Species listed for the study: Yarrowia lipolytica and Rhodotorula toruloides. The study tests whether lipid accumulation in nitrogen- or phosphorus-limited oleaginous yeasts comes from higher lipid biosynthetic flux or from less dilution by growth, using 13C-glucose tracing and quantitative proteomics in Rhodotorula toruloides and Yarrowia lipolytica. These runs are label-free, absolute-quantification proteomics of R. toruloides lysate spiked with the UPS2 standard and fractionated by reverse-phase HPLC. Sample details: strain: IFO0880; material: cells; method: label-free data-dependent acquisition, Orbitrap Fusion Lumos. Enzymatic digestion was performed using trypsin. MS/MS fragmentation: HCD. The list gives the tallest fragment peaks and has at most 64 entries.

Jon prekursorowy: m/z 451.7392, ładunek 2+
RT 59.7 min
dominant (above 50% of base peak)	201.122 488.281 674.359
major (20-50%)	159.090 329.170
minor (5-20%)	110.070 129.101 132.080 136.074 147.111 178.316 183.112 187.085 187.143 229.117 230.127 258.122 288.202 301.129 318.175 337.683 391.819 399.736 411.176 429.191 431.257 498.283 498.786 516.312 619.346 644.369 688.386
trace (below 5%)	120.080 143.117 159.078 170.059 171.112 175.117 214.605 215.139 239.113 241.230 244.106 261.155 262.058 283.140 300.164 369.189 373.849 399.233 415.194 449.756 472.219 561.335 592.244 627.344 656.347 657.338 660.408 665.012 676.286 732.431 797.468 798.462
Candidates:
  DLWGLGNK | very strong, 99%
Mods: none
Formula: C41H63N11O12
Calculated mass: 901.4658 Da
Matched intensity: 61%
Cleavages seen: 6 of 7
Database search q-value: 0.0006
Observed mass: 901.464 Da
Peptide ends: one end was not made by the enzyme
Explained peaks: y1 +K = 147.111, y2 +N = 261.155, y3 +G = 318.175, y4 +L = 431.257, y5 +G = 488.281, y6 +W = 674.359, y6++ = 337.683, b2 +DL = 229.117, b3 +W = 415.194, b4 +G = 472.219, y1-H2O = 129.101, y3-H2O = 300.164, y6-NH3 = 657.338, y6-NH3++ = 329.170, a2 = 201.122, int GL-CO = 143.117, int GL = 171.112, int WG = 244.106, immonium W = 159.090